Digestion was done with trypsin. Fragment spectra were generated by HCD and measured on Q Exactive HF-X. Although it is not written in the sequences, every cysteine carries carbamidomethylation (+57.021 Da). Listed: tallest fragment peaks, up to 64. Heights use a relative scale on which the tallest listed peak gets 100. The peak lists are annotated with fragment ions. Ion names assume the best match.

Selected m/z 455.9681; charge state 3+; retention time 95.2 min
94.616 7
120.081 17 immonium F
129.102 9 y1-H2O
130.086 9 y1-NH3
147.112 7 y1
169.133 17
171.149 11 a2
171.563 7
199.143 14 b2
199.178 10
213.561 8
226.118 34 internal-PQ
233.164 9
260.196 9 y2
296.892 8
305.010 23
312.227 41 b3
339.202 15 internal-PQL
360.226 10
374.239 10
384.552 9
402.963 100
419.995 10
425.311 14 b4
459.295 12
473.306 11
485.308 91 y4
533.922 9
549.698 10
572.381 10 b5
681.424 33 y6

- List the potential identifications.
  1. VVIIFIPVPQLK | 99%

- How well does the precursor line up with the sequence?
  The calculated m/z comes out at 455.9671, for an error of +2.1 ppm.

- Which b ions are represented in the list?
  b2, b3, b4 and b5.

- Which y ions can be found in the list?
  y1, y2, y4 and y6.

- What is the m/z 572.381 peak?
  The peak at m/z 572.381 comes from b5, that is, the first 5 residues (VVIIF), charge 1+.